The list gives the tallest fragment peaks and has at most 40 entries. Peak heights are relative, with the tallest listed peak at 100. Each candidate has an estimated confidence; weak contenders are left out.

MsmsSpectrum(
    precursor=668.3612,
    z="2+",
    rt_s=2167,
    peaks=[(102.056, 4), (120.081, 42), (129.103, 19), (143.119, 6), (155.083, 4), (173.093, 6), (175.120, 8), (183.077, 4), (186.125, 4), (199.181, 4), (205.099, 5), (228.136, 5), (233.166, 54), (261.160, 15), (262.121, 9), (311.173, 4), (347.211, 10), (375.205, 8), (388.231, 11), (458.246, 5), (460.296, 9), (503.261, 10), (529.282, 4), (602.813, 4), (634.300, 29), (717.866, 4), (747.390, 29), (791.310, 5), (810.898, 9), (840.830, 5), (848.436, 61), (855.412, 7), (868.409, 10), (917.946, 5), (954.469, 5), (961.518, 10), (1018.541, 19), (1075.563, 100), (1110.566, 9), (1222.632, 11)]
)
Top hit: LFGGLTLMDNVR
Conf.: very strong, 99%
Also possible: nothing close
PTMs: none
Mass error: +4.6 ppm
Matched intensity: 78%
Bonds covered: 10 of 11
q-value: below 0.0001
Protein match: High-affinity branched-chain amino acid ABC transporter ATP-binding protein LivG (livG, A0A4P6HQF4)
Location: 90-101
Neutral mass: 1334.708 Da
Order not fixed by the main ion series: N10-V11
Fragment matches: {"1075.563": "y10", "848.436": "y7", "233.166": "a2", "120.081": "imm F", "634.300": "y5", "747.390": "y6", "1018.541": "y9", "261.160": "b2", "1222.632": "y11", "388.231": "y3", "503.261": "y4", "961.518": "y8", "347.211": "a4", "262.121": "int(FGG)", "175.120": "y1", "375.205": "b4", "205.099": "int(FG)", "228.136": "int(GGL)", "529.282": "y10-18^2", "602.813": "y11-18^2"}

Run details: Sample conditions: material: cells; genotype: wild type; treatment: electron donor: ethanol; dose: 20 mM; medium: sulfate basal medium with cobalt and vitamin B12; time: mid-exponential phase. The enzyme used for digestion was trypsin. Spectra were recorded on Orbitrap Exploris 480 using HCD fragmentation.